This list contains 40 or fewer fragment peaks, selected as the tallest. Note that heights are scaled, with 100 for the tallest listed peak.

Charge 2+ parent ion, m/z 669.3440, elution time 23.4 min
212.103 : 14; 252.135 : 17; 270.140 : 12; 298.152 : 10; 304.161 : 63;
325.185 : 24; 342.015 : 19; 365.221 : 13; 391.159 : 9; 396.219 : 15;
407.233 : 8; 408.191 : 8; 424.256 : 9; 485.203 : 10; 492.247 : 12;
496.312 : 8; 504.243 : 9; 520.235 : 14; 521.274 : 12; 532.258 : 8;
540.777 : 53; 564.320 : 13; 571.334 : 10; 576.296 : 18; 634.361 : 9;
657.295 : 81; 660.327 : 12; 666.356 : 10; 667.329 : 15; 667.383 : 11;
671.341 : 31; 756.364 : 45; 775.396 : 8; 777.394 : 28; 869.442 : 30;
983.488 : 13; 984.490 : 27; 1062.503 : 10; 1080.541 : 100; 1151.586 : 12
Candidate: SVAPNLVHTDER 0.99
PTMs: none | Molecular formula: C56H92N18O20 | Precursor error: -0.1 ppm | Bond coverage: 8 of 11 | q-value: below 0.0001 | Precursor neutral mass: 1336.673 Da
Peak identities: int. PN at 212.103, y2 at 304.161, int. PNL at 325.185, int. PNLV at 424.256, y8(2+) at 492.247, y4 at 520.235, y9-NH3(2+) at 532.258, y9(2+) at 540.777, b6-H2O at 564.320, y10(2+) at 576.296, y5 at 657.295, y6 at 756.364, y7 at 869.442, y8 at 983.488, y9 at 1080.541, y10 at 1151.586

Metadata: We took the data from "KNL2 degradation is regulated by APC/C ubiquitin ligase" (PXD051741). The sample comes from Arabidopsis thaliana. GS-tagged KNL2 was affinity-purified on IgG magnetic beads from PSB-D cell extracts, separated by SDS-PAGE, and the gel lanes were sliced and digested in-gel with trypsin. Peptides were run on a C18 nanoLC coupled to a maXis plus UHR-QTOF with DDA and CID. Sample details: extract: IgG bead affinity purification, in-gel tryptic digest. Proteins were subjected to digestion with trypsin. For these measurements the instrument was maXis.